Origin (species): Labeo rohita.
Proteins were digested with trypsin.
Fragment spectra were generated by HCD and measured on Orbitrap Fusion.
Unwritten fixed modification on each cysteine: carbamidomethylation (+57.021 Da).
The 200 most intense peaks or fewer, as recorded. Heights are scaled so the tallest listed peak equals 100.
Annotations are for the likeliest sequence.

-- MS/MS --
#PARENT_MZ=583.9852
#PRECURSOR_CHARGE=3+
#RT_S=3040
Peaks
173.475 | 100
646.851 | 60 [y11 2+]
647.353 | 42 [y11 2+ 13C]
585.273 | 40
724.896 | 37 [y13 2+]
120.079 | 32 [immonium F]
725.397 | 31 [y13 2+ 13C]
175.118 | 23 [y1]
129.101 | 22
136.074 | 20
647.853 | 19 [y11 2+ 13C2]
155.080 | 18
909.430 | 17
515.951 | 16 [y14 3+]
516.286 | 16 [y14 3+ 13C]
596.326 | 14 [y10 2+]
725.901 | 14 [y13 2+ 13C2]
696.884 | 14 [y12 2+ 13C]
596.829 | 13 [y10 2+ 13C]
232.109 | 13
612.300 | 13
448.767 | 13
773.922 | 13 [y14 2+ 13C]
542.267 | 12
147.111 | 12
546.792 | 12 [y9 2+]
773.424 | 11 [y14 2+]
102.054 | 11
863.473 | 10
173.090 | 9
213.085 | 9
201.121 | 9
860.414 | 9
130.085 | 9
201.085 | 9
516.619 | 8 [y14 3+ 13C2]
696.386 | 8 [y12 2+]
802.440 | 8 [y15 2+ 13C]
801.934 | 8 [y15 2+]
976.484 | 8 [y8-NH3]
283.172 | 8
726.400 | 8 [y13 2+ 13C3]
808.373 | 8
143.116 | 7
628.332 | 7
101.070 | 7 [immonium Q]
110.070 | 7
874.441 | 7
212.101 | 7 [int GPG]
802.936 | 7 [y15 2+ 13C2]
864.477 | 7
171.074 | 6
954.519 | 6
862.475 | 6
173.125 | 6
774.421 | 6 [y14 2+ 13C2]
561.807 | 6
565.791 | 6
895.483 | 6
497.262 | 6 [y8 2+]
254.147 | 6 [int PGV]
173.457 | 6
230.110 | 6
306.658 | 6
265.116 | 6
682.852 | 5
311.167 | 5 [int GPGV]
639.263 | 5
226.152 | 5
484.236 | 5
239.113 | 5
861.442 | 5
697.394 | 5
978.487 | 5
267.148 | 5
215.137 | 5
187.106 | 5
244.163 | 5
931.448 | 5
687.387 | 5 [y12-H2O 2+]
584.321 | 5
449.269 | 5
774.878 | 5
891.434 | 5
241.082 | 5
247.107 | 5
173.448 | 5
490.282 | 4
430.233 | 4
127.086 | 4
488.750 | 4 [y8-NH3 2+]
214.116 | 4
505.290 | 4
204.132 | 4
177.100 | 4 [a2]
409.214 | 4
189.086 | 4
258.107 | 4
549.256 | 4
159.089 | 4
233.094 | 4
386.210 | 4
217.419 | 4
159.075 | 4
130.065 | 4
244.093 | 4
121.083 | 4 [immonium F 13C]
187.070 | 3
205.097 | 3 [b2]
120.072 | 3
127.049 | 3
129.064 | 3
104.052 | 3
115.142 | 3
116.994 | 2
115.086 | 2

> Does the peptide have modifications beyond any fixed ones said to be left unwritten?
No, none.

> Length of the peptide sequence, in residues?
16 residues.

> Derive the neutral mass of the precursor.
1748.934 Da; that is (m/z − 1.00728) times 3.

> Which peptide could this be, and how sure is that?
* FGPGVTVVPRPQPQDR (prob. 95%)